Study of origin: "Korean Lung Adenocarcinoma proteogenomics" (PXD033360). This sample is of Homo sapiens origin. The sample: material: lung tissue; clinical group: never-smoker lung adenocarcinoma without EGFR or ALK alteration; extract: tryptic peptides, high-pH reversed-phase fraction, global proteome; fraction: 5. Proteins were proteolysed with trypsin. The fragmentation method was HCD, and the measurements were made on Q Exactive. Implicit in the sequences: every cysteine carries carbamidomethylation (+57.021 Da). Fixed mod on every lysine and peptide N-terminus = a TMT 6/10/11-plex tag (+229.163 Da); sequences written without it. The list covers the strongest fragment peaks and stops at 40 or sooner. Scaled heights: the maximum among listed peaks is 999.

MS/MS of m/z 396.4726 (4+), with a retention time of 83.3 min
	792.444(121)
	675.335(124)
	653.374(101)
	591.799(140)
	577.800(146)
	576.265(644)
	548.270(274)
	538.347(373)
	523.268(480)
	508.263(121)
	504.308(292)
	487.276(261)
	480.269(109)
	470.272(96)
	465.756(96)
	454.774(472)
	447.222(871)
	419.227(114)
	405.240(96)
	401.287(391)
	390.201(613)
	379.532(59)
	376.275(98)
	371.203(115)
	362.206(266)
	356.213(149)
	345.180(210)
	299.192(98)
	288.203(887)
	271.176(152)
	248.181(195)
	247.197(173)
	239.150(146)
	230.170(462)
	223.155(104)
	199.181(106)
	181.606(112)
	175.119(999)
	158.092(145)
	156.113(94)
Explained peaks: {"y1": 175.119, "y2": 288.203, "b2": 447.222, "b3": 576.265, "b1": 390.201, "b7²⁺": 523.268, "y7²⁺": 454.774, "whole tag": 230.170, "y3": 401.287, "y4": 538.347, "y8²⁺": 504.308, "a3": 548.270, "a1": 362.206, "y2-NH3": 271.176, "y1-NH3": 158.092, "b8²⁺": 591.799, "b4": 675.335, "y6-NH3": 792.444, "int. VRDH": 508.263, "int. VRD": 371.203, "a2": 419.227, "y5": 653.374, "int. VVRD": 470.272, "b6²⁺": 465.756, "y6²⁺": 405.240}
Best match: CGEVVRDHIIR - very high
Formula: C64[13C]4H116N21[15N]O19S
Precursor error: +0.0 ppm
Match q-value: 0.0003
Protein: Filamin-binding LIM protein 1 (FBLIM1, Q8WUP2)
Position in protein: 246-256
Taxon: Homo sapiens
Neutral mass: 1581.861 Da
Residues whose order the peaks leave open: none